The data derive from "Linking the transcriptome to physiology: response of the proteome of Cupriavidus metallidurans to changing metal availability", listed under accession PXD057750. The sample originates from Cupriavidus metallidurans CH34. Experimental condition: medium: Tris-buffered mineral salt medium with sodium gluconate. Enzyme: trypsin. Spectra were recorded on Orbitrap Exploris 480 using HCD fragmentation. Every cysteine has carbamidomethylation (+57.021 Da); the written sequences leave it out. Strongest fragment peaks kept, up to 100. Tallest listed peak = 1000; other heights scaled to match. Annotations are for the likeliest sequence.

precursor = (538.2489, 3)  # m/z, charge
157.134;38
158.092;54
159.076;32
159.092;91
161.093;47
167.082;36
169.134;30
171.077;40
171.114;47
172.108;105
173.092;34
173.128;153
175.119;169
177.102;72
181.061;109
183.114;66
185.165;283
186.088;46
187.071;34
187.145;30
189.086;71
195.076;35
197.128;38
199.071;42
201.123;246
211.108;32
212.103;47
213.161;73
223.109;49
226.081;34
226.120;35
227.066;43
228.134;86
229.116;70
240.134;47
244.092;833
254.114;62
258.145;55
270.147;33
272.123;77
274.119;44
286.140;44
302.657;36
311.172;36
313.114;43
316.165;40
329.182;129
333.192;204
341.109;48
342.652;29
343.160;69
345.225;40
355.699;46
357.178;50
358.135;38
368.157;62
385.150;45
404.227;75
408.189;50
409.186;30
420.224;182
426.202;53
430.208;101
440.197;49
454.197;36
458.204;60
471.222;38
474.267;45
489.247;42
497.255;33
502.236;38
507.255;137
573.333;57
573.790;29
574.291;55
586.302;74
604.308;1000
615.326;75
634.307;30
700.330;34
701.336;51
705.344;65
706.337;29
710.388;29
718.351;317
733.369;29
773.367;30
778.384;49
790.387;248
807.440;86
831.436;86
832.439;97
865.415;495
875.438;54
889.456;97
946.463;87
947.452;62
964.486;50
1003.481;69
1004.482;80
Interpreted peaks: 175.12 y1, 345.23 y3, 573.33 y5, 710.39 y6, 355.70 y6++, 807.44 y7, 404.23 y7++, 158.09 y1-NH3, 573.79 y10-H2O++, 227.07 b2-H2O
Candidate peptides:
1. EDGFENNPHLDAVR 90%
Calculated monoisotopic mass: 1611.7277 Da
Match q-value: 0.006
Another precursor seems to contribute: AGDLNPSSWK, 2+, precursor 537.76. Ions: 244.09 b3, 333.19 y2, 357.18 b4, 420.22 y3, 507.26 y4, 604.31 y5, 718.35 y6, 831.44 y7, 946.46 y8, 1003.48 y9